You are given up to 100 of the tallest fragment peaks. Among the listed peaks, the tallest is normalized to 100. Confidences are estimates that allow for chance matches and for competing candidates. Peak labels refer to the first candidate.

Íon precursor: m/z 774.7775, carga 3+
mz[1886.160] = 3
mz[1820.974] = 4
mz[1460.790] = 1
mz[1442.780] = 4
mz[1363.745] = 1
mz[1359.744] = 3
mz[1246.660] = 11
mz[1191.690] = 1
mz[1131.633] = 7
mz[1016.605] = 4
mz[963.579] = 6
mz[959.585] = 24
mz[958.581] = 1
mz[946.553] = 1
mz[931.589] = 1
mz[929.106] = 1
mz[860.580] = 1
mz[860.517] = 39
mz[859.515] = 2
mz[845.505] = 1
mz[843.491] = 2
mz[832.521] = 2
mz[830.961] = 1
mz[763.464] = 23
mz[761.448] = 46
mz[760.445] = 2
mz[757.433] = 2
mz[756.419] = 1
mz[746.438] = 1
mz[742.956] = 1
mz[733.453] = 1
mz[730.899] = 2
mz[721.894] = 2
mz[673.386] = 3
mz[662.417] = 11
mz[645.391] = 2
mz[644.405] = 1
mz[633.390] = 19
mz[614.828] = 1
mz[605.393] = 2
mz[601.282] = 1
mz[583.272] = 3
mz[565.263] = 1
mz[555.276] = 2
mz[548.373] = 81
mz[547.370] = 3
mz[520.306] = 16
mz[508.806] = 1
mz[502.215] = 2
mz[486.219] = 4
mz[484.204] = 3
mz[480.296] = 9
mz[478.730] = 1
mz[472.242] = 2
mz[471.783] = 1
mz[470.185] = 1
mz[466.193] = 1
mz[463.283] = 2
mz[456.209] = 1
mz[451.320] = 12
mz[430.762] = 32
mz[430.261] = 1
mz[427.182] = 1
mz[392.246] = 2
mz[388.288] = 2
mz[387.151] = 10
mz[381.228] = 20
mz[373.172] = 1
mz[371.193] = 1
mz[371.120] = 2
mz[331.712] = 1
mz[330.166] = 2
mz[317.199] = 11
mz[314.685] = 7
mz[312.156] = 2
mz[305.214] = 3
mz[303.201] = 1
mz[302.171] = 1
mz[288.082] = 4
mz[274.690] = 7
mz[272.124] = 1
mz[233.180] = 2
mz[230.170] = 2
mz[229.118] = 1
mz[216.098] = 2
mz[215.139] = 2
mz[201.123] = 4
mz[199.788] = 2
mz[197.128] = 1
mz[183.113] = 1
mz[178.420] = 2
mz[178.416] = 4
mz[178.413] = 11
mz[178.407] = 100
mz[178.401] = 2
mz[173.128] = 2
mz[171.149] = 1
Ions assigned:
ion	m/z
TV-CO internal	173.128
TV-H2O internal	183.113
LT-H2O internal	197.128
TV internal	201.123
LT internal	215.139
TN internal	216.098
DL internal	229.118
VGD internal	272.124
y2^2+	274.690
GDD internal	288.082
TVT internal	302.171
tag ion	305.214
DLT-H2O internal	312.156
DLT internal	330.166
y3^2+	331.712
VVGD internal	371.193
VGDD internal	387.151
b1	392.246
y1	451.320
b2	463.283
b3	520.306
y2	548.373
a4	605.393
b4	633.390
y3-H2O	644.405
y3-NH3	645.391
y3	662.417
a5	733.453
y4-NH3	746.438
b5	761.448
y4	763.464
a6	832.521
b6-NH3	843.491
y5-NH3	845.505
b6	860.517
a7	931.589
y6-NH3	946.553
b7	959.585
y6	963.579
b8	1016.605
b9	1131.633
y8	1191.690
b10	1246.660
b11	1359.744
y10	1363.745
b12-H2O	1442.780
b12	1460.790
Top hit: [+304.2071]-SAGIQVVGDDLTVTNPK[+304.2071]
Certainty: 0.99
Other candidates: none in contention
Chemical formula: C89[13C]14H174N22[15N]4O33
Calculated monoisotopic mass: 2321.3088 Da
Mass error: +0.8 ppm
Source protein: Alpha-enolase (ENO1, P06733)
Residues: 310-326
Species: Homo sapiens
Termini: one end was not made by the enzyme

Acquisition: Organism: Homo sapiens. Proteins were proteolysed with trypsin. Fragmentation was carried out by HCD, with Orbitrap Fusion Lumos as the instrument.